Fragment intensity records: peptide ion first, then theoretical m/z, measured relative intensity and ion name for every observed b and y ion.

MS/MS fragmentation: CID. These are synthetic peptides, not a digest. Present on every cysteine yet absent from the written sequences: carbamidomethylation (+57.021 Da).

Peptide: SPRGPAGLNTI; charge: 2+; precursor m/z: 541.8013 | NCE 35
[233.1496, 130] = y2
[312.1666, 10] = b7(2+)
[341.1932, 80] = b3
[347.1925, 70] = y3
[368.7086, 30] = b8(2+)
[398.2146, 20] = b4
[425.7301, 120] = b9(2+)
[449.7589, 30] = y9(2+)
[460.2766, 20] = y4
[476.2540, 1000] = b10(2+)
[495.2674, 20] = b5
[498.2853, 50] = y10(2+)
[517.2980, 50] = y5
[566.3045, 170] = b6
[623.3260, 70] = b7
[685.3879, 20] = y7
[736.4100, 440] = b8
[742.4094, 80] = y8
[850.4530, 270] = b9
[898.5105, 10] = y9
[951.5007, 40] = b10

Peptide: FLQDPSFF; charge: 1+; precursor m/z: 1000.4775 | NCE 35
[313.1547, 30] = y2
[497.2395, 480] = y4
[504.2453, 60] = b4
[601.2980, 20] = b5
[612.2664, 150] = y5
[688.3301, 80] = b6
[740.3250, 90] = y6
[835.3985, 1000] = b7
[853.4091, 30] = y7

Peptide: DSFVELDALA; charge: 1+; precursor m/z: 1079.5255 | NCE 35
[691.3297, 30] = b6
[806.3567, 30] = b7
[877.3938, 320] = b8
[990.4778, 1000] = b9

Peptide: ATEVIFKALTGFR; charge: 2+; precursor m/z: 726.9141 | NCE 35
[302.1347, 100] = b3
[322.1874, 20] = y2
[379.2088, 140] = y3
[396.7400, 30] = y7(2+)
[401.2031, 210] = b4
[470.2742, 50] = y8(2+)
[480.2565, 200] = y4
[514.2871, 110] = b5
[526.8162, 90] = y9(2+)
[566.3240, 20] = b11(2+)
[576.3504, 430] = y10(2+)
[593.3406, 300] = y5
[640.8717, 210] = y11(2+)
[661.3555, 80] = b6
[664.3777, 850] = y6
[691.3956, 110] = y12(2+)
[789.4505, 40] = b7
[792.4727, 490] = y7
[860.4876, 160] = b8
[939.5411, 1000] = y8
[973.5717, 120] = b9
[1052.6251, 500] = y9
[1074.6194, 60] = b10
[1131.6409, 10] = b11
[1151.6935, 50] = y10
[1278.7092, 10] = b12
[1280.7361, 30] = y11

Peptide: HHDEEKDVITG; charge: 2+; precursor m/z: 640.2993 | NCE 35
[275.1251, 180] = b2
[290.1711, 20] = y3
[316.6843, 30] = y6(2+)
[389.2395, 20] = y4
[390.1520, 30] = b3
[446.1832, 60] = b7(2+)
[495.7174, 240] = b8(2+)
[503.2404, 40] = y9(2+)
[519.1946, 70] = b4
[552.2595, 1000] = b9(2+)
[571.7698, 790] = y10(2+)
[602.7833, 380] = b10(2+)
[648.2372, 60] = b5
[761.4039, 40] = y7
[776.3322, 80] = b6
[890.4465, 50] = y8
[891.3591, 90] = b7
[990.4276, 110] = b8
[1005.4735, 270] = y9
[1103.5116, 70] = b9
[1142.5323, 40] = y10

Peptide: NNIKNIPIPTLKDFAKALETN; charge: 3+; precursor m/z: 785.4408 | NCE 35
[229.0931, 66] = b2
[234.1084, 49] = y2
[338.1872, 66] = y6(2+)
[342.1772, 229] = b3
[363.1510, 49] = y3
[373.7058, 33] = y7(2+)
[397.7296, 115] = b7(2+)
[447.2400, 33] = y8(2+)
[454.2716, 82] = b8(2+)
[470.2722, 49] = b4
[476.2351, 66] = y4
[502.7980, 82] = b9(2+)
[504.7535, 66] = y9(2+)
[547.2722, 82] = y5
[553.3218, 115] = b10(2+)
[568.8010, 180] = y10(2+)
[584.3151, 115] = b5
[609.8639, 98] = b11(2+)
[625.3430, 180] = y11(2+)
[673.9114, 180] = b12(2+)
[675.3672, 262] = y6
[675.8668, 213] = y12(2+)
[697.3992, 803] = b6
[724.3932, 1000] = y13(2+)
[731.4248, 541] = b13(2+)
[746.4043, 705] = y7
[794.4519, 66] = b7
[804.9590, 82] = b14(2+)
[829.4616, 361] = y15(2+)
[840.4776, 213] = b15(2+)
[886.0037, 229] = y16(2+)
[893.4727, 361] = y8
[904.5251, 426] = b16(2+)
[907.5359, 902] = b8
[940.0436, 148] = b17(2+)
[943.0251, 705] = y17(2+)
[996.5857, 639] = b18(2+)
[1004.5887, 98] = b9
[1007.0726, 935] = y18(2+)
[1008.4996, 951] = y9
[1061.1069, 459] = b19(2+)
[1063.6146, 213] = y19(2+)
[1105.6365, 98] = b10
[1111.6309, 197] = b20(2+)
[1120.6361, 66] = y20(2+)
[1136.5946, 197] = y10
[1218.7205, 131] = b11
[1249.6787, 49] = y11
[1350.7263, 66] = y12
[1447.7792, 82] = y13

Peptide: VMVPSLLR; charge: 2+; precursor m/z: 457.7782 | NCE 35
[175.1190, 160] = y1
[231.1162, 520] = b2
[288.2030, 40] = y2
[293.1896, 50] = y5(2+)
[330.1846, 430] = b3
[342.7238, 230] = y6(2+)
[401.2871, 30] = y3
[408.2440, 20] = y7(2+)
[427.2374, 30] = b4
[488.3191, 20] = y4
[514.2694, 10] = b5
[585.3719, 1000] = y5
[684.4403, 470] = y6
[740.4375, 30] = b7
[815.4808, 20] = y7

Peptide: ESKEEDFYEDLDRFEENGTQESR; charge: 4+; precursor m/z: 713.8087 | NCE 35
[391.1936, 600] = y3
[514.7140, 400] = b8(2+)
[519.2521, 1000] = y4
[579.2353, 400] = b9(2+)
[598.7626, 200] = y10(2+)
[603.2620, 400] = b5
[608.9380, 200] = y15(3+)
[620.2998, 400] = y5
[636.7488, 400] = b10(2+)
[644.9426, 400] = b15(3+)
[676.8131, 800] = y11(2+)
[677.3213, 800] = y6
[687.9568, 400] = b16(3+)
[693.2908, 400] = b11(2+)
[725.9711, 200] = b17(3+)
[734.3266, 600] = y12(2+)
[744.9783, 600] = b18(3+)
[778.6609, 600] = b19(3+)
[791.3642, 600] = y7
[848.3821, 800] = y14(2+)
[864.3613, 400] = b21(3+)
[893.3719, 600] = b22(3+)
[902.3890, 800] = b14(2+)
[912.9034, 600] = y15(2+)
[966.9103, 800] = b15(2+)
[1031.4316, 600] = b16(2+)
[1088.4531, 200] = b17(2+)
[1116.9639, 200] = b18(2+)

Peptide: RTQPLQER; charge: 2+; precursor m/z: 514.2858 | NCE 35
[175.1190, 428] = y1
[258.1561, 114] = b2
[273.1557, 114] = y4(2+)
[298.6794, 57] = b5(2+)
[304.1616, 86] = y2
[362.7086, 86] = b6(2+)
[385.7114, 86] = y6(2+)
[386.2146, 514] = b3
[427.2299, 143] = b7(2+)
[432.2201, 286] = y3
[436.2352, 343] = y7(2+)
[483.2674, 714] = b4
[545.3042, 200] = y4
[596.3515, 514] = b5
[642.3569, 428] = y5
[724.4100, 371] = b6
[770.4155, 143] = y6
[853.4526, 1000] = b7
[871.4632, 600] = y7

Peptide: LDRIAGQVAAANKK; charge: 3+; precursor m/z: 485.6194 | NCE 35
[147.1128, 11] = y1
[229.1183, 21] = b2
[230.6475, 11] = y4(2+)
[266.1661, 63] = y5(2+)
[275.2078, 21] = y2
[285.1739, 21] = b5(2+)
[301.6847, 189] = y6(2+)
[313.6847, 21] = b6(2+)
[351.2189, 158] = y7(2+)
[377.7140, 126] = b7(2+)
[385.2194, 1000] = b3
[389.2507, 74] = y3
[415.2481, 32] = y8(2+)
[427.2481, 242] = b8(2+)
[443.7589, 63] = y9(2+)
[460.2878, 316] = y4
[462.7667, 116] = b9(2+)
[498.3035, 53] = b4
[531.3250, 653] = y5
[535.8195, 11] = y11(2+)
[569.3406, 116] = b5
[590.8253, 11] = b12(2+)
[602.3621, 937] = y6
[613.8701, 42] = y12(2+)
[626.3621, 74] = b6
[654.8727, 53] = b13(2+)
[671.3835, 32] = y13(2+)
[701.4304, 211] = y7
[754.4206, 537] = b7
[853.4890, 137] = b8
[924.5261, 32] = b9

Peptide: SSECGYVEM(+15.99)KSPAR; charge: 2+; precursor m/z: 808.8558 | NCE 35
[304.1139, 20] = b3
[343.2088, 400] = y3
[430.2408, 720] = y4
[464.1446, 60] = b4
[467.2448, 30] = y8(2+)
[521.1660, 40] = b5
[548.7764, 30] = y9(2+)
[558.3358, 240] = y5
[577.2872, 80] = y10(2+)
[594.2390, 50] = b10(2+)
[637.7550, 30] = b11(2+)
[657.3025, 1000] = y11(2+)
[684.2294, 110] = b6
[705.3712, 480] = y6
[721.8000, 360] = b13(2+)
[765.3398, 250] = y13(2+)
[783.2978, 170] = b7
[834.4138, 620] = y7
[912.3404, 130] = b8
[933.4822, 630] = y8
[1059.3757, 90] = b9
[1096.5455, 190] = y9
[1153.5670, 420] = y10
[1187.4707, 180] = b10
[1274.5028, 260] = b11
[1313.5977, 100] = y11
[1442.5927, 80] = b13

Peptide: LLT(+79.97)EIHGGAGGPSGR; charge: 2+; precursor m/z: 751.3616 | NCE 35
[227.1754, 30] = b2
[319.1725, 10] = y3
[329.6670, 20] = y8(2+)
[408.1894, 30] = b3
[416.2252, 70] = y4
[422.7019, 10] = b7(2+)
[426.7072, 140] = y10(2+)
[451.2126, 10] = b8(2+)
[473.2467, 120] = y5
[483.2492, 70] = y11(2+)
[486.7311, 10] = b9(2+)
[515.2419, 20] = b10(2+)
[530.2681, 290] = y6
[537.2320, 110] = b4
[543.7526, 20] = b11(2+)
[547.7705, 210] = y12(2+)
[592.2790, 30] = b12(2+)
[601.3052, 130] = y7
[638.2775, 270] = y13(2+)
[650.3161, 110] = b5
[658.3267, 360] = y8
[664.3057, 40] = b14(2+)
[694.8195, 130] = y14(2+)
[715.3482, 1000] = y9
[787.3750, 210] = b6
[844.3964, 80] = b7
[852.4071, 790] = y10
[901.4179, 50] = b8
[965.4911, 210] = y11
[972.4550, 130] = b9
[1029.4764, 40] = b10
[1086.4979, 40] = b11
[1094.5337, 100] = y12
[1275.5477, 20] = y13
[1327.6042, 30] = b14

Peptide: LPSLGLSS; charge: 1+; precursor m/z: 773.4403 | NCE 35
[298.1761, 90] = b3
[306.1660, 10] = y3
[411.2602, 150] = b4
[468.2816, 450] = b5
[476.2715, 170] = y5
[563.3035, 650] = y6
[581.3657, 1000] = b6
[660.3563, 450] = y7
[668.3978, 630] = b7